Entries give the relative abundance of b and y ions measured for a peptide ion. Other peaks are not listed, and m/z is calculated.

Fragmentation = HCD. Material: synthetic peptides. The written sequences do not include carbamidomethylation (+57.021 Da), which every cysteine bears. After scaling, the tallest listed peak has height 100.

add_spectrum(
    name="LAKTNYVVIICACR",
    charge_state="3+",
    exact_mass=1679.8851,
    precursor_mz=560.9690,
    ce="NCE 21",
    peaks=[(185.128, 20, "b2"), (313.223, 10, "b3"), (340.154, 41, "y5(2+)"), (346.192, 5, "b6(2+)"), (395.727, 27, "b7(2+)"), (396.696, 9, "y6(2+)"), (406.187, 26, "y3"), (445.261, 48, "b8(2+)"), (501.803, 24, "b9(2+)"), (566.217, 100, "y4"), (679.301, 94, "y5"), (691.377, 50, "b6"), (784.408, 8, "y13(2+)"), (790.446, 66, "b7"), (792.385, 75, "y6"), (889.514, 70, "b8"), (891.454, 45, "y7"), (1002.598, 28, "b9")]
)

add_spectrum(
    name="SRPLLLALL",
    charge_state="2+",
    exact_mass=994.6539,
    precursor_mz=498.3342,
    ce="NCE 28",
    peaks=[(132.102, 11, "y1"), (244.140, 1, "b2"), (245.186, 18, "y2"), (284.184, 1, "b5(2+)"), (316.223, 1, "y3"), (340.726, 10, "b6(2+)"), (376.245, 23, "b7(2+)"), (429.307, 1, "y4"), (432.787, 6, "b8(2+)"), (454.277, 1, "b4"), (567.361, 12, "b5"), (680.445, 28, "b6"), (751.482, 100, "b7"), (864.567, 28, "b8")]
)

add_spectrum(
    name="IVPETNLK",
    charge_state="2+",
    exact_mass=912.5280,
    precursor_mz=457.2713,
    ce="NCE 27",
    peaks=[(147.113, 1, "y1"), (213.160, 15, "b2"), (260.197, 1, "y2"), (351.195, 100, "y6(2+)"), (374.240, 1, "y3"), (400.729, 1, "y7(2+)"), (475.287, 6, "y4"), (604.330, 5, "y5"), (701.383, 62, "y6"), (800.451, 1, "y7")]
)

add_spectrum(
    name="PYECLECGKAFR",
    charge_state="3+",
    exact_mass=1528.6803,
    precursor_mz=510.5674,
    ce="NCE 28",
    peaks=[(175.119, 9, "y1"), (261.123, 20, "b2"), (289.674, 3, "y5(2+)"), (322.187, 5, "y2"), (369.689, 15, "y6(2+)"), (390.166, 11, "b3"), (393.224, 17, "y3"), (434.211, 5, "y7(2+)"), (490.753, 6, "y8(2+)"), (521.319, 5, "y4"), (550.197, 9, "b4"), (570.768, 41, "y9(2+)"), (578.341, 15, "y5"), (635.289, 83, "y10(2+)"), (663.281, 4, "b5"), (716.821, 100, "y11(2+)"), (738.372, 21, "y6"), (792.323, 5, "b6"), (867.414, 13, "y7"), (980.498, 6, "y8"), (1140.529, 5, "y9")]
)

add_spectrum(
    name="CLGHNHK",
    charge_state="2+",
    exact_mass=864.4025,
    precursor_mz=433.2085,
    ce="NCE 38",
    peaks=[(147.113, 100, "y1"), (284.172, 37, "y2"), (296.651, 16, "y5(2+)"), (331.143, 10, "b3"), (398.215, 16, "y3"), (592.295, 72, "y5"), (705.379, 13, "y6")]
)

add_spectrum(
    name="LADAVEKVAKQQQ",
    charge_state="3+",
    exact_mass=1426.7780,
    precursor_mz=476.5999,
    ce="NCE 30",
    peaks=[(147.076, 23, "y1"), (185.128, 35, "b2"), (275.135, 10, "y2"), (300.155, 13, "b3"), (351.201, 1, "y6(2+)"), (364.203, 1, "b7(2+)"), (371.193, 5, "b4"), (403.194, 7, "y3"), (413.737, 1, "b8(2+)"), (415.248, 8, "y7(2+)"), (470.261, 3, "b5"), (479.769, 10, "y8(2+)"), (529.304, 16, "y9(2+)"), (531.289, 14, "y4"), (564.822, 24, "y10(2+)"), (577.332, 1, "b11(2+)"), (602.326, 30, "y5"), (622.336, 86, "y11(2+)"), (657.854, 100, "y12(2+)"), (701.394, 21, "y6"), (826.467, 1, "b8"), (829.489, 13, "y7"), (958.532, 12, "y8"), (1057.600, 2, "y9"), (1128.637, 1, "y10")]
)

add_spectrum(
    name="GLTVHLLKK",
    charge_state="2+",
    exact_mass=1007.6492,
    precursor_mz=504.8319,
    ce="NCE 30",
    peaks=[(147.113, 100, "y1"), (171.113, 43, "b2"), (272.160, 32, "b3"), (275.208, 23, "y2"), (369.255, 11, "y6(2+)"), (388.292, 14, "y3"), (419.779, 83, "y7(2+)"), (501.376, 24, "y4"), (621.372, 29, "b6"), (638.435, 75, "y5"), (734.456, 27, "b7"), (737.503, 41, "y6"), (838.551, 65, "y7"), (862.551, 17, "b8")]
)

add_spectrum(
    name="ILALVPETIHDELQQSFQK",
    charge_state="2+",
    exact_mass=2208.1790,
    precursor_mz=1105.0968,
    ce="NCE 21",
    peaks=[(227.175, 5, "b2"), (275.171, 4, "y2"), (298.213, 20, "b3"), (411.297, 39, "b4"), (422.240, 5, "y3"), (509.272, 7, "y4"), (510.365, 71, "b5"), (637.330, 4, "y5"), (736.460, 3, "b7"), (765.389, 4, "y6"), (850.418, 98, "y14(2+)"), (878.473, 2, "y7"), (899.952, 20, "y15(2+)"), (950.592, 6, "b9"), (956.494, 11, "y16(2+)"), (992.013, 14, "y17(2+)"), (1007.516, 6, "y8"), (1032.044, 5, "b18(2+)"), (1048.555, 4, "y18(2+)"), (1087.651, 4, "b10"), (1122.543, 5, "y9"), (1202.678, 2, "b11"), (1259.601, 15, "y10"), (1473.733, 5, "y12"), (1572.863, 4, "b14"), (1699.829, 100, "y14"), (1798.897, 7, "y15")]
)

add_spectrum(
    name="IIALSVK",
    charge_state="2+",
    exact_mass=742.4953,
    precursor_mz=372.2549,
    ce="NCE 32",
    peaks=[(147.113, 41, "y1"), (227.175, 16, "b2"), (246.181, 27, "y2"), (298.213, 6, "b3"), (315.713, 1, "y6(2+)"), (333.213, 47, "y3"), (446.297, 18, "y4"), (517.334, 100, "y5"), (630.419, 35, "y6")]
)